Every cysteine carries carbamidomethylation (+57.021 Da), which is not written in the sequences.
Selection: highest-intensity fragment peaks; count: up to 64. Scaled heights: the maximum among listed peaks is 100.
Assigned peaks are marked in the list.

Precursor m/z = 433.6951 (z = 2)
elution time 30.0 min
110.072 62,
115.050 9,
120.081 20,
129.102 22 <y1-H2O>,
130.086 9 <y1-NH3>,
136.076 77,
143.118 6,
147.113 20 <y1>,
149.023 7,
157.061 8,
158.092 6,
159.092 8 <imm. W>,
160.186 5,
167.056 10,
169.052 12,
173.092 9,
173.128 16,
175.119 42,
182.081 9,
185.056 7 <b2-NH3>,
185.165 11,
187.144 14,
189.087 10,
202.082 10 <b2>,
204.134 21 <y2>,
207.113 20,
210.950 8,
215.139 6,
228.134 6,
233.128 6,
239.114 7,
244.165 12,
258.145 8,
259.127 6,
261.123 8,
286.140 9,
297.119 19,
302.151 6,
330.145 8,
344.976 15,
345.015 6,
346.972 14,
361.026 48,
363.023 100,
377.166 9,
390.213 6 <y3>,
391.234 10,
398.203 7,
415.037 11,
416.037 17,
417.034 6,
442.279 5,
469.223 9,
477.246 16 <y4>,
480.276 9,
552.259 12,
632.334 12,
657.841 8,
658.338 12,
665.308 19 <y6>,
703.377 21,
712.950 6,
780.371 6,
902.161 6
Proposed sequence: SNGMSWGK (90%)
Molecular formula: C36H55N11O12S
Share of listed intensity explained: 15%
Backbone bonds with an ion: 5 of 7
Protein: Protein involved in vacuole import and degradation (A0A0F7SHV4)
Location: 429-436
Species: Phaffia rhodozyma
Order not shown by the fragments: S1-N2, G3-M4

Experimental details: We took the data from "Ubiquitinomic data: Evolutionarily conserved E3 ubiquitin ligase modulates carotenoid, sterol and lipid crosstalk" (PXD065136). Sampled organism(s): Phaffia rhodozyma. Sample details: strain: CBS 6938; genotype: wild type; material: cells; time: 12 h culture; extract: K-ε-GG ubiquitin remnant peptide enrichment. The protease here was trypsin. Tandem mass spectra were obtained on Q Exactive HF-X by means of HCD fragmentation.